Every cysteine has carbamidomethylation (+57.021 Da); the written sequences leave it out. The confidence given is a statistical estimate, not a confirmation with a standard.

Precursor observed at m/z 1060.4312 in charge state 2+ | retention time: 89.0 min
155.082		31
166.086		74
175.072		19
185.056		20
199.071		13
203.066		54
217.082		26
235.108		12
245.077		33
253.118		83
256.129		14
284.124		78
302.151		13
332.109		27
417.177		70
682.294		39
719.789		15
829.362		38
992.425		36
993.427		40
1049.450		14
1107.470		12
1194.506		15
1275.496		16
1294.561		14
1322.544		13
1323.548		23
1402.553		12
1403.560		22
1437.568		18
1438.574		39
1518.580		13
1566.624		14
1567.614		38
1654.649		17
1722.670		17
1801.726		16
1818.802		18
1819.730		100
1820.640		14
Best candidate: DSVPGFDGAHFYGGSEDESF
Confidence in the match: 0.60
Close rivals: other, probability 0.40
Explained peaks:
155.082		31 none
166.086		74 y1
175.072		19 a2
185.056		20 b2-H2O
199.071		13 none
203.066		54 b2
217.082		26 none
235.108		12 y2-H2O
245.077		33 none
253.118		83 y2
256.129		14 none
284.124		78 b3-H2O
302.151		13 int(PGF)
332.109		27 int(SED)
417.177		70 int(PGFD)
682.294		39 none
719.789		15 none
829.362		38 none
992.425		36 none
993.427		40 none
1049.450		14 none
1107.470		12 none
1194.506		15 none
1275.496		16 none
1294.561		14 none
1322.544		13 none
1323.548		23 none
1402.553		12 y13
1403.560		22 none
1437.568		18 none
1438.574		39 none
1518.580		13 none
1566.624		14 none
1567.614		38 none
1654.649		17 none
1722.670		17 none
1801.726		16 none
1818.802		18 none
1819.730		100 none
1820.640		14 none

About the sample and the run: Sample from Microbacterium sp. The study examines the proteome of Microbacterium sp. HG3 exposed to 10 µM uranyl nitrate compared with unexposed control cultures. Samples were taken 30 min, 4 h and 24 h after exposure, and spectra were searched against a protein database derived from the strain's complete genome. Conditions of this sample: strain: HG3. The protein sample was treated with trypsin for digestion. Mass spectrometer used: Q Exactive HF.